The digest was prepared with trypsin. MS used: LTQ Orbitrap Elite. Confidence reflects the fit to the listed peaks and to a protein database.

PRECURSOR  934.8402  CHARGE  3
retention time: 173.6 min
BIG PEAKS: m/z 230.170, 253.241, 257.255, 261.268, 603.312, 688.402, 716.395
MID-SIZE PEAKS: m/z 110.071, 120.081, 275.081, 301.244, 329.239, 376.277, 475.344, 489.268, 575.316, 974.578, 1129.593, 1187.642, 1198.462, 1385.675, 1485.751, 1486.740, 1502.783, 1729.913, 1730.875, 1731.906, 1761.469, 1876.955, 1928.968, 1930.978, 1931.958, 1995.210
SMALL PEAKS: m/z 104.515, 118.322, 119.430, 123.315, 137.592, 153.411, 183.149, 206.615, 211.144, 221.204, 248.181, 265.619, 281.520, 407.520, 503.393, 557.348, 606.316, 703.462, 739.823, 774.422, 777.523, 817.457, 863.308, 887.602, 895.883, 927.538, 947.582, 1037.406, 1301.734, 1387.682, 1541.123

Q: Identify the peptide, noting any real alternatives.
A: (+229.16)-VC(+57.02)NIPLFGGLPC(+57.02)VGDRDEVVK(+229.16)
Estimated confidence: near certain, 99%
Next best: -

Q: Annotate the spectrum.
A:
y1: 376.277
y2: 475.344
y4: 703.462
y6: 974.578
y11: 1502.783
y14: 1729.913
y15: 1876.955
b1: 329.239
b2: 489.268
b3: 603.312
b4: 716.395
b9: 1187.642
y8-NH3: 1129.593
y11-NH3: 1485.751
a1: 301.244
a3: 575.316
a4: 688.402
immonium F: 120.081
cleaved tag: 230.170